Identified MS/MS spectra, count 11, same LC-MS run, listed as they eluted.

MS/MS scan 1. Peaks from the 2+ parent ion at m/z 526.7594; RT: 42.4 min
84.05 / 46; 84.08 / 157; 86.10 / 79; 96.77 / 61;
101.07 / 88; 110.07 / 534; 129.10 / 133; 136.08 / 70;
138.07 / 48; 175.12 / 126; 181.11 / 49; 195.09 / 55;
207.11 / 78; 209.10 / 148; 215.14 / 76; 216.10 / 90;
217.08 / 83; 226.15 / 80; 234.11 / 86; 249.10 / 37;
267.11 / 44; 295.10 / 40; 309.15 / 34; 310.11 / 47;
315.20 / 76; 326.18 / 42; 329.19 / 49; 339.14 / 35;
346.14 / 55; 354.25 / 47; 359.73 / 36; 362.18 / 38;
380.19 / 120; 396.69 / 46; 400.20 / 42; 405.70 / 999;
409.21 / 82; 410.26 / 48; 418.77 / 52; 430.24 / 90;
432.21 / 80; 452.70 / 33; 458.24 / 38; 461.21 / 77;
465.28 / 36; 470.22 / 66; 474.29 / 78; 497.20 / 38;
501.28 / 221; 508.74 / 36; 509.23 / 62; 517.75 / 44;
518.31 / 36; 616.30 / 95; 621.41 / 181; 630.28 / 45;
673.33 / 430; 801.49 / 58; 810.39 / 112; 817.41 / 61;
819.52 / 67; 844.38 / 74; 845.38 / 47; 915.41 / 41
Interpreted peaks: 175.12: y1, 430.24: y4, 501.28: y5, 616.30: y6, 673.33: y7, 810.39: y8, 405.70: y8²⁺, 470.22: y9²⁺, 380.19: b3, 396.69: y8-H2O²⁺, 461.21: y9-H2O²⁺, 362.18: b3-H2O, 215.14: a2, 195.09: int HG, 249.10: int EH-H2O, 267.11: int EH, 310.11: int HGD, 84.05: immonium E-H2O, 86.10: immonium L/I, 110.07: immonium H
Peptide candidates: {"LEHGDAPASR": "high, 99%"}
Molecular formula: C43H69N15O16
Backbone bonds with an ion: 7 of 9
Measured neutral mass: 1051.504 Da
Residues the ladder does not order: P7-S9

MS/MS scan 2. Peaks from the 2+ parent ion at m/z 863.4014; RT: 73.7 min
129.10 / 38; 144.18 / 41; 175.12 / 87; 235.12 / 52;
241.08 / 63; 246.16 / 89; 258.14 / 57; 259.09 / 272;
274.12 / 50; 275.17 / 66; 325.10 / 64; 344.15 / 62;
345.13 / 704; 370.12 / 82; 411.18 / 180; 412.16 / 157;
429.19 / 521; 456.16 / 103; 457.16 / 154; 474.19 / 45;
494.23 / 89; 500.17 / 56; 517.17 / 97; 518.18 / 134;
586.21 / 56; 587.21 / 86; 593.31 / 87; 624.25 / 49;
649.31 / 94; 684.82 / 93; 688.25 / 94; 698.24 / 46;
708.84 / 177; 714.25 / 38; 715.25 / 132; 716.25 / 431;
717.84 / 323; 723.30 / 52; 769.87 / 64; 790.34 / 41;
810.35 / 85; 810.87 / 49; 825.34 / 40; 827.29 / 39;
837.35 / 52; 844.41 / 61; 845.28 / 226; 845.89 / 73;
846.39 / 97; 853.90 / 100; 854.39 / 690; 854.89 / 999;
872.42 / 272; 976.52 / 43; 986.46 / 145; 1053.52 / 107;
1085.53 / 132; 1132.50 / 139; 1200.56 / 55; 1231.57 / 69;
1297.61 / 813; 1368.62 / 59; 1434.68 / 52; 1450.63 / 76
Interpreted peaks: 175.12: y1, 246.16: y2, 872.42: y9, 986.46: y10, 1085.53: y11, 1200.56: y12, 1297.61: y13, 649.31: y13²⁺, 1434.68: y14, 717.84: y14²⁺, 429.19: b3, 708.84: y14-H2O²⁺, 274.12: b2-H2O, 411.18: b3-H2O, 412.16: b3-NH3, 624.25: b5-NH3, 723.30: b6-NH3, 837.35: b7-NH3, 854.89: prec-NH3²⁺, 235.12: int HP
Peptide candidates: {"QYHPDVNPGNASAEAR": "high, 99%"}
Molecular formula: C72H108N24O26
Backbone bonds with an ion: 8 of 15
Measured neutral mass: 1724.788 Da
Residues the ladder does not order: Q1-Y2, P8-E14

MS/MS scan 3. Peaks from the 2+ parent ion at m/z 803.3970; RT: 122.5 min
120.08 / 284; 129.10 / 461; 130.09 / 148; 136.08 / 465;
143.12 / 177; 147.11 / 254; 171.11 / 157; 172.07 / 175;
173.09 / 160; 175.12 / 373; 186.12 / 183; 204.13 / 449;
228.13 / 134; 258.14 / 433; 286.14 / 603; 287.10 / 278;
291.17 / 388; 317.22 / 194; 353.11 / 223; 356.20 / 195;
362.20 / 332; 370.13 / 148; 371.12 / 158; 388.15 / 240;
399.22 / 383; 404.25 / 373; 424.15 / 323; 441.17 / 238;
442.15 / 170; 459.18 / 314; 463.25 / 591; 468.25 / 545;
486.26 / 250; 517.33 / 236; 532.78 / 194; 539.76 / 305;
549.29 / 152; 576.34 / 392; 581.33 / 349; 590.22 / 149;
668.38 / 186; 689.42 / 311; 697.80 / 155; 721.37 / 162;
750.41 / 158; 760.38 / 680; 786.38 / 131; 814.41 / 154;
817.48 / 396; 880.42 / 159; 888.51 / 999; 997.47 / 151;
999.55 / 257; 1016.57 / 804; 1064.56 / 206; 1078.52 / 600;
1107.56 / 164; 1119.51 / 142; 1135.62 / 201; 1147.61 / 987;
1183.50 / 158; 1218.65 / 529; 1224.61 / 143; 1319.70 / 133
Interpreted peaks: 147.11: y1, 204.13: y2, 291.17: y3, 362.20: y4, 463.25: y5, 576.34: y6, 689.42: y7, 817.48: y8, 888.51: y9, 1016.57: y10, 1147.61: y11, 1218.65: y12, 1319.70: y13, 172.07: b2, 287.10: b3, 388.15: b4, 459.18: b5, 590.22: b6, 129.10: y1-H2O, 130.09: y1-NH3, 186.12: y2-H2O, 999.55: y10-NH3, 370.13: b4-H2O, 371.12: b4-NH3, 441.17: b5-H2O, 442.15: b5-NH3, 173.09: int TA
Peptide candidates: {"GNDTAMQAQLLTASGK": "high, 99%"}
Molecular formula: C65H112N20O25S
Backbone bonds with an ion: 14 of 15
Measured neutral mass: 1604.779 Da
Residues the ladder does not order: G1-N2

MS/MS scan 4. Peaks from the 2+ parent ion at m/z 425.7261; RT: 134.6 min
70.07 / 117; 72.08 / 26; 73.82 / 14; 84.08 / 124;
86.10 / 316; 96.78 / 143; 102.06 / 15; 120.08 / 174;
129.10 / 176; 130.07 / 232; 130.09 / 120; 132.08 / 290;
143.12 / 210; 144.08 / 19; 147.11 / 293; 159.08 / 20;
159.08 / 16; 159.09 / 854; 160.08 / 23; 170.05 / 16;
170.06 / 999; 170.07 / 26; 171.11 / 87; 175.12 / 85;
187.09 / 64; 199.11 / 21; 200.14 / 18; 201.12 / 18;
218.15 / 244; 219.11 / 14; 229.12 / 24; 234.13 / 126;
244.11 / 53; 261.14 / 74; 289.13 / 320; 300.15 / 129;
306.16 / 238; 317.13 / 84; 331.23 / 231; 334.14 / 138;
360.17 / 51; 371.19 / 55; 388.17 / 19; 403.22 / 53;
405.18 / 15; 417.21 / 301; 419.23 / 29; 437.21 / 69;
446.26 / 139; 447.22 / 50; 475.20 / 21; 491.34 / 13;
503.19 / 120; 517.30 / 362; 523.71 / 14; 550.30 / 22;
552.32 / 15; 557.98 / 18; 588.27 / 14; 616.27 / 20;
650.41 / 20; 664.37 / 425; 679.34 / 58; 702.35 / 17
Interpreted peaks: 147.11: y1, 218.15: y2, 331.23: y3, 446.26: y4, 517.30: y5, 664.37: y6, 129.10: y1-H2O, 130.09: y1-NH3, 200.14: y2-H2O, 201.12: y2-NH3, 306.16: a2, 417.21: prec-NH3²⁺, 219.11: int FA, 229.12: int DL, 300.15: int ADL, 334.14: int FAD, 371.19: int ADLA, 447.22: int FADL, 84.08: immonium K-NH3, 86.10: immonium L/I, 120.08: immonium F, 159.09: immonium W
Peptide candidates: {"WFADLAK": "high, 99%"}
Molecular formula: C42H59N9O10
Backbone bonds with an ion: 6 of 6
Measured neutral mass: 849.438 Da
Residues the ladder does not order: none

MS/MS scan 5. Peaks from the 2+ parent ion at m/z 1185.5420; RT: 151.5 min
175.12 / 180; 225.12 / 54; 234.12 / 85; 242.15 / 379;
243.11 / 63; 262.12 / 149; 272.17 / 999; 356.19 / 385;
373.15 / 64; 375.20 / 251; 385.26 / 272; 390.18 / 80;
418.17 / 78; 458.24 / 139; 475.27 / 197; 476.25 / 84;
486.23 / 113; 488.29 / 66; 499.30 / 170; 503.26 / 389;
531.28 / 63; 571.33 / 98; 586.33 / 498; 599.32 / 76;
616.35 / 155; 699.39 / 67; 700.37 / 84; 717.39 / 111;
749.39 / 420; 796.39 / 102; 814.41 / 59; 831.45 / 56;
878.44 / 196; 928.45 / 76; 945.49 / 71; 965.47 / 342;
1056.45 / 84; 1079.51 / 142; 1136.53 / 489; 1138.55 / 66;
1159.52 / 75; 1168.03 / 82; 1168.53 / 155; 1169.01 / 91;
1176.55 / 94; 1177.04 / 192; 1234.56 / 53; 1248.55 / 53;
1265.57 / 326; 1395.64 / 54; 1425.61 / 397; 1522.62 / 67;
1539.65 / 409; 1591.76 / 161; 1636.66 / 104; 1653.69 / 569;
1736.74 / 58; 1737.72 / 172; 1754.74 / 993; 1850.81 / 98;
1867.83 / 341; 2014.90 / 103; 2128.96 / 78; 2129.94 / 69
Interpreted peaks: 175.12: y1, 272.17: y2, 385.26: y3, 499.30: y4, 586.33: y5, 749.39: y6, 878.44: y7, 965.47: y8, 1079.51: y9, 1136.53: y10, 1265.57: y11, 1425.61: y12, 1539.65: y13, 1653.69: y14, 1754.74: y15, 1867.83: y16, 2014.90: y17, 242.15: b2, 356.19: b3, 503.26: b4, 616.35: b5, 717.39: b6, 945.49: b8, 1234.56: b10, 1248.55: y11-NH3, 1522.62: y13-NH3, 1636.66: y14-NH3, 1736.74: y15-H2O, 1737.72: y15-NH3, 1850.81: y16-NH3, 1056.45: y18-NH3²⁺, 225.12: b2-NH3, 486.23: b4-NH3, 599.32: b5-NH3, 699.39: b6-H2O, 700.37: b6-NH3, 814.41: b7-NH3, 928.45: b8-NH3, 475.27: a4, 1176.55: prec-H2O²⁺, 234.12: int NF-CO, 243.11: int QN, 262.12: int NF, 375.20: int NFL, 390.18: int QNF, 1177.04: prec-H2O²⁺ M+1
Peptide candidates: {"LQNFLTNNC[Carbamidomethyl]EGNSEYSNLPR": "high, 99%"}
Molecular formula: C99H152N30O36S
Backbone bonds with an ion: 18 of 19
Measured neutral mass: 2369.069 Da
Residues the ladder does not order: L1-Q2

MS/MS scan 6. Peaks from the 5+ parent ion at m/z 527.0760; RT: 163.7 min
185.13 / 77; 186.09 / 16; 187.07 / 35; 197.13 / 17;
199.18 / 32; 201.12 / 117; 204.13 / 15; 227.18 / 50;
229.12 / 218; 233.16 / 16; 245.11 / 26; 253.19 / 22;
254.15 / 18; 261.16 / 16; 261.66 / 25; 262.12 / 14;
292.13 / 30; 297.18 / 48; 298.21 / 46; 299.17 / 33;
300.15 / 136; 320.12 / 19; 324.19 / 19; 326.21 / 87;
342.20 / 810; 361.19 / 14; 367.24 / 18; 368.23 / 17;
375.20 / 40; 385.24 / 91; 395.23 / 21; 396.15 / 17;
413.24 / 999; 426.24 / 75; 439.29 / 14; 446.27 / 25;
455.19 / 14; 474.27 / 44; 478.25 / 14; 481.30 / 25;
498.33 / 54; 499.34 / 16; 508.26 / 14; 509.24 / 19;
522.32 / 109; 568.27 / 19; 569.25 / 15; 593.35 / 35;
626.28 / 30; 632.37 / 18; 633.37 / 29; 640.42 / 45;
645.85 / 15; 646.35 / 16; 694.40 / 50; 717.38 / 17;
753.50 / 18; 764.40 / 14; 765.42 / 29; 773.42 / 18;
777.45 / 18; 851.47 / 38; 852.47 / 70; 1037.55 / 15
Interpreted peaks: 522.32: y4, 261.66: y4²⁺, 593.35: y5, 297.18: y5²⁺, 694.40: y6, 852.47: y8, 1037.55: y10, 645.85: y13²⁺, 261.16: b2, 375.20: b3, 474.27: b4, 773.42: b7, 233.16: a2, 446.27: a4, 646.35: y13²⁺ M+1
Peptide candidates: {"IFNVLGEPVDEQGPVNASATAPIHR": "fairly high, 90%"}
Molecular formula: C116H183N33O37
Backbone bonds with an ion: 10 of 24
Measured neutral mass: 2630.344 Da
Residues the ladder does not order: I1-F2, L5-E7, P8-Q12, G13-V15, N16-A17, S18-A19, P22-R25

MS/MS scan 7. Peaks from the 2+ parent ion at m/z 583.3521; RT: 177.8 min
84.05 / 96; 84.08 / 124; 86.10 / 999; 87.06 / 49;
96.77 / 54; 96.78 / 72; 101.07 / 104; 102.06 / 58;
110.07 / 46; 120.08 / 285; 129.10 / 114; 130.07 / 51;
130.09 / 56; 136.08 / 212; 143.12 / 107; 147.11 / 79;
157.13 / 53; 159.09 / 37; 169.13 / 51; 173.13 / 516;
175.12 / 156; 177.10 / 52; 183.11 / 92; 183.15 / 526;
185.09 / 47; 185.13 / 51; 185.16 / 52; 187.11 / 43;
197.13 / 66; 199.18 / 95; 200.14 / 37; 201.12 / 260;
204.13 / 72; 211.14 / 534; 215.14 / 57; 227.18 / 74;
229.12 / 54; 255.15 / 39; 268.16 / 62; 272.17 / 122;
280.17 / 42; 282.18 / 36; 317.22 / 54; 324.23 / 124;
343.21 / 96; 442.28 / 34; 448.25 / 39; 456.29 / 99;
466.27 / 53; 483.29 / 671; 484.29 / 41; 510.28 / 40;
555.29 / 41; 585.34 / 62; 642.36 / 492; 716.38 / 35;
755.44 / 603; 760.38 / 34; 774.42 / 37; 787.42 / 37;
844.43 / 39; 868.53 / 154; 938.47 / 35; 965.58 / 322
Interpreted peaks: 175.12: y1, 272.17: y2, 343.21: y3, 456.29: y4, 585.34: y5, 642.36: y6, 755.44: y7, 868.53: y8, 965.58: y9, 483.29: y9²⁺, 201.12: b2, 255.15: y2-NH3, 183.11: b2-H2O, 280.17: b3-H2O, 173.13: a2, 157.13: int IA-CO, 183.15: int IP-CO, 185.13: int IA, 199.18: int LL-CO, 211.14: int IP, 227.18: int LL, 282.18: int IAP, 324.23: int IPL, 84.05: immonium E-H2O, 86.10: immonium L/I, 102.06: immonium E
Peptide candidates: {"SIPLLGEIAPR": "high, 99%"}
Molecular formula: C53H92N14O15
Backbone bonds with an ion: 9 of 10
Measured neutral mass: 1164.690 Da
Residues the ladder does not order: S1-I2

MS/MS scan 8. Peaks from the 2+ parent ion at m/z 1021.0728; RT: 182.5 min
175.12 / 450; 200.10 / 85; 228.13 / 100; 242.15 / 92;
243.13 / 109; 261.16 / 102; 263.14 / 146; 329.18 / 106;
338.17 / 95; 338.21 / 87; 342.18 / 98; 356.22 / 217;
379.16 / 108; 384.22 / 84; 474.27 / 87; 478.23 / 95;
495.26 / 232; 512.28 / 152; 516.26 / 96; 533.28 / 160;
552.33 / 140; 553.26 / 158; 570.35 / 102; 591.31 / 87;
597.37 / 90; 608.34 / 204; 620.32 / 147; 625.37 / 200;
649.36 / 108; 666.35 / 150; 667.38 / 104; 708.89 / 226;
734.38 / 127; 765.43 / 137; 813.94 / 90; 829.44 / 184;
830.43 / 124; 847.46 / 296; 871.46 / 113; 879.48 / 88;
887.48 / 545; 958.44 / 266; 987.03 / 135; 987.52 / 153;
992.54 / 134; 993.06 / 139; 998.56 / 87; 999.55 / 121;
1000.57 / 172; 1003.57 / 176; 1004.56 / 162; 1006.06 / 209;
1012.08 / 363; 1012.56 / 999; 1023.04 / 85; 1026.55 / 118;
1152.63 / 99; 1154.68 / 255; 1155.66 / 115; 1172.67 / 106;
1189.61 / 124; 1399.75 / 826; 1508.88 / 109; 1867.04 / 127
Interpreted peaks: 175.12: y1, 533.28: y4, 620.32: y5, 887.48: y8, 708.89: y12²⁺, 765.43: y13²⁺, 879.48: y15²⁺, 512.28: b5, 625.37: b6, 998.56: b9, 1154.68: b10, 1508.88: b14, 1867.04: b17, 516.26: y4-NH3, 1026.55: y9-NH3, 1189.61: y10-NH3, 1399.75: y12-NH3, 813.94: y14-NH3²⁺, 495.26: b5-NH3, 608.34: b6-NH3, 597.37: a6, 1012.08: prec-H2O²⁺, 1012.56: prec-NH3²⁺, 228.13: int IN, 342.18: int INN
Peptide candidates: {"GLINNLPLYRPGISPNFR": "high, 99%"}
Molecular formula: C94H149N27O24
Backbone bonds with an ion: 8 of 17
Measured neutral mass: 2040.131 Da
Residues the ladder does not order: G1-I3, P7-Y9, P11-I13, P15-F17

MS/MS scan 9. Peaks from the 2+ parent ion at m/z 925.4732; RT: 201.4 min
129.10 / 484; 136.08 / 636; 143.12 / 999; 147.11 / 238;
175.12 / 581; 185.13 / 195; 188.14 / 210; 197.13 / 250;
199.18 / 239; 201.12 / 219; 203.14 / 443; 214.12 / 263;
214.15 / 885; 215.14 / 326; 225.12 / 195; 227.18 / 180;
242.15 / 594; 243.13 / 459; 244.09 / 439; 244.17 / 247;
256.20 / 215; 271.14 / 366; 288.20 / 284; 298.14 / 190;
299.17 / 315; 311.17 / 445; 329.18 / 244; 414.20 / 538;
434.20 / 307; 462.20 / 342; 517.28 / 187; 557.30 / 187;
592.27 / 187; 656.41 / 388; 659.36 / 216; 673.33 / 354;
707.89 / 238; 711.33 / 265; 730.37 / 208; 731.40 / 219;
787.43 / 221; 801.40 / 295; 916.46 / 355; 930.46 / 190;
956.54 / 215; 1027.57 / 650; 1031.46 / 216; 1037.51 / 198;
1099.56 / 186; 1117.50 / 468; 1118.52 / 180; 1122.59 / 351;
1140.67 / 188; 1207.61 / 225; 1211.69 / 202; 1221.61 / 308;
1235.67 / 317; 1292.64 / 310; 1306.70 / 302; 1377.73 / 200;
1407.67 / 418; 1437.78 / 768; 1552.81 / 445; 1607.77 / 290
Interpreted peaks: 175.12: y1, 517.28: y4, 731.40: y6, 1122.59: y9, 1235.67: y10, 1306.70: y11, 1377.73: y12, 244.09: b2, 711.33: b8-NH3, 916.46: prec-H2O²⁺, 136.08: immonium Y
Peptide candidates: {"DQAGTAALDYLTLDINR": "high, 99%"}
Molecular formula: C79H128N22O29
Backbone bonds with an ion: 8 of 16
Measured neutral mass: 1848.932 Da
Residues the ladder does not order: D1-Q2, A3-T5, D9-L11, T12-L13, D14-N16

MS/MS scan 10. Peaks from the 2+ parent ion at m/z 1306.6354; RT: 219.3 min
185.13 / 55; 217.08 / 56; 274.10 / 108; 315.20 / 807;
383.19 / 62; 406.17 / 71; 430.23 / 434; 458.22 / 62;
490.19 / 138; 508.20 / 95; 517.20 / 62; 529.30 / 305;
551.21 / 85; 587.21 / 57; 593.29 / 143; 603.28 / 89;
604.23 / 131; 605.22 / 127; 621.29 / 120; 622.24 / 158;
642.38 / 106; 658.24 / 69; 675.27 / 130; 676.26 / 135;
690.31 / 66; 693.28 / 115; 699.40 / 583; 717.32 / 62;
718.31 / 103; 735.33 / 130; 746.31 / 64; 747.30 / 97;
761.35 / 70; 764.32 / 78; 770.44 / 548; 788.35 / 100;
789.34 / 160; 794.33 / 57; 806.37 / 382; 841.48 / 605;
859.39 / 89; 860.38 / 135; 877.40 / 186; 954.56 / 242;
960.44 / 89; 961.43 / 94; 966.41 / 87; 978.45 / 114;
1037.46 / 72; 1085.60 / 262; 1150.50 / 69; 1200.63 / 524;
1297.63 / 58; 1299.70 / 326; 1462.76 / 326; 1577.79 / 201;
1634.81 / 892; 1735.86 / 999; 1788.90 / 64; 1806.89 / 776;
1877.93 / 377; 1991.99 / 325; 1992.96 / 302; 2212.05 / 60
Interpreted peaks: 315.20: y3, 430.23: y4, 529.30: y5, 642.38: y6, 699.40: y7, 770.44: y8, 841.48: y9, 954.56: y10, 1085.60: y11, 1200.63: y12, 1299.70: y13, 1462.76: y14, 1577.79: y15, 1634.81: y16, 1735.86: y17, 1806.89: y18, 1877.93: y19, 1991.99: y20, 2212.05: y22, 185.13: b2, 458.22: b5, 621.29: b6, 735.33: b7, 806.37: b8, 877.40: b9, 978.45: b10, 1150.50: b12, 383.19: b4-H2O, 603.28: b6-H2O, 717.32: b7-H2O, 718.31: b7-NH3, 788.35: b8-H2O, 789.34: b8-NH3, 859.39: b9-H2O, 860.38: b9-NH3, 960.44: b10-H2O, 961.43: b10-NH3, 593.29: a6, 1297.63: prec-H2O²⁺, 217.08: int SE, 274.10: int SEG, 406.17: int GYNA
Peptide candidates: {"AISEGYNAATGDYVDMLAAGIVDPAK": "high, 99%"}
Molecular formula: C114H178N28O40S
Backbone bonds with an ion: 21 of 25
Measured neutral mass: 2611.256 Da
Residues the ladder does not order: A1-I2, S3-E4, P24-K26

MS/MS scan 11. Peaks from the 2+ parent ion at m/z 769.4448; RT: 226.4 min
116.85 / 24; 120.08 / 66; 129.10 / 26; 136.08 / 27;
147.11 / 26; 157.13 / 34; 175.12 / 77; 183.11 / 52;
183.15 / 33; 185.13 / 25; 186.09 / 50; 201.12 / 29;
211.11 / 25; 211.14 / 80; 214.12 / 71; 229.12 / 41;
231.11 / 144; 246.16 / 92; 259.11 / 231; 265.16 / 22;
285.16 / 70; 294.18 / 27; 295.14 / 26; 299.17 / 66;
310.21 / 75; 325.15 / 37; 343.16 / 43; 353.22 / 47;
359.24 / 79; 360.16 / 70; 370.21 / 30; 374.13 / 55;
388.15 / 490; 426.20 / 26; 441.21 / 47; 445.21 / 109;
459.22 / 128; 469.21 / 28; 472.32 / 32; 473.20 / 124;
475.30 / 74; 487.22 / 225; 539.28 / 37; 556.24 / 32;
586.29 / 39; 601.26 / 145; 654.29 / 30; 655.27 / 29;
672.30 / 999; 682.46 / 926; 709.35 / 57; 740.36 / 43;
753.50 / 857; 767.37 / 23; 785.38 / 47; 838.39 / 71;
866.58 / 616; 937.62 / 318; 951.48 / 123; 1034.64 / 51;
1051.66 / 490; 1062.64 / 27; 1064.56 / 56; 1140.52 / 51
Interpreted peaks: 175.12: y1, 246.16: y2, 359.24: y3, 472.32: y4, 682.46: y6, 753.50: y7, 866.58: y8, 937.62: y9, 1051.66: y10, 259.11: b2, 388.15: b3, 487.22: b4, 601.26: b5, 672.30: b6, 785.38: b7, 1034.64: y10-NH3, 469.21: b4-H2O, 654.29: b6-H2O, 655.27: b6-NH3, 767.37: b7-H2O, 231.11: a2, 360.16: a3, 459.22: a4, 157.13: int AL-CO, 183.15: int PL-CO, 185.13: int AL, 186.09: int NA, 201.12: int EV-CO, 211.11: int EV-H2O, 211.14: int PL, 214.12: int VN, 229.12: int EV, 285.16: int VNA, 299.17: int NAL, 325.15: int EVN-H2O, 343.16: int EVN, 353.22: int ALAP, 370.21: int NALA, 120.08: immonium F
Peptide candidates: {"[Gln->pyro-Glu]-QFEVNALAPLLLAR": "fairly high, 90%"}
Molecular formula: C72H116N18O19
Backbone bonds with an ion: 11 of 13
Measured neutral mass: 1536.875 Da
Residues the ladder does not order: Q1-F2, P9-L10

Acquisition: Experimental condition: organism: Synechococcus; treatment: cyanophage infection. The digestion used trypsin. The peptide ions were fragmented by HCD; the mass spectrometer was Q Exactive.